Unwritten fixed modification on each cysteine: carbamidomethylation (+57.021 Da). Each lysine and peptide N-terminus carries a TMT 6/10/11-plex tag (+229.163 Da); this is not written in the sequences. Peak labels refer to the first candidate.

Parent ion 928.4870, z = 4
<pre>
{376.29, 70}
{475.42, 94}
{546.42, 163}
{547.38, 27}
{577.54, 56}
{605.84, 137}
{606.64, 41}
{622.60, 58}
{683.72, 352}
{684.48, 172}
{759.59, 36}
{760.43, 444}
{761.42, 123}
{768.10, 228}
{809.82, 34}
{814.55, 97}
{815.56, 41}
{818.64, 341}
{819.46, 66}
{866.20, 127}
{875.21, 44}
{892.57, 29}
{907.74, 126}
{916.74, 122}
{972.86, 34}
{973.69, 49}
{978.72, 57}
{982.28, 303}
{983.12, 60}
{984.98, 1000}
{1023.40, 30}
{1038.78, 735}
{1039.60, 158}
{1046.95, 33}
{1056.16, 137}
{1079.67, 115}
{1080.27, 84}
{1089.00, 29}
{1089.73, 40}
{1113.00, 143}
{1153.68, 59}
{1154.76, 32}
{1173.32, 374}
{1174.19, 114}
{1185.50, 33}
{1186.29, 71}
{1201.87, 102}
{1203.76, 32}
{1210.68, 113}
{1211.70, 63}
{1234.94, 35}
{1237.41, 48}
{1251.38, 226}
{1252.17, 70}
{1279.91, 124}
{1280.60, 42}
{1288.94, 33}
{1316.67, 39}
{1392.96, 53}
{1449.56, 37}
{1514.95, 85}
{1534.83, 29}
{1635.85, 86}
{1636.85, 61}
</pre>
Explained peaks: y1 376.29, y2 475.42, y3 546.42, y5 814.55, y8 1153.68, y8++ 577.54, y9 1210.68, y9++ 605.84, y14 1635.85, y14++ 818.64, y15++ 875.21, y22++ 1234.94, y26+++ 984.98, b5 760.43, b9++ 622.60, b12 1534.83, b12++ 768.10, b15++ 916.74, b16++ 982.28, b17++ 1038.78, b20++ 1173.32, b21++ 1201.87, b22++ 1251.38, b23++ 1279.91, b25++ 1392.96, b26++ 1449.56, b27++ 1514.95, b28+++ 1056.16, b29+++ 1079.67, b30+++ 1113.00, b15-H2O++ 907.74, y4 or y11++ 683.72, b14++ or y15-H2O++ 866.20, y3 13C 547.38, b5 13C 761.42, y5 13C 815.56, y8 13C 1154.76, y9 13C 1211.70, y14 13C 1636.85
Leading candidate: SQAEDVRVEGSFPVTMLPGDGVGPELMHAVK (0.99)
Calculated mass: 3709.9213 Da
Precursor mass error: -0.7 ppm
Explained intensity: 82%
Bonds covered: 16 of 30
Species: Homo sapiens
Observed mass: 3709.919 Da
Order not fixed by the main ion series: S1-D5, V6-E9, G10-F12, P13-T15, P18-D20, P24-E25

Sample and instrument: Taxonomy: Homo sapiens. Digestion was done with trypsin. Instrument and fragmentation method: Orbitrap Fusion Lumos, CID. Fragments were measured at unit resolution, so match them within 0.5 m/z.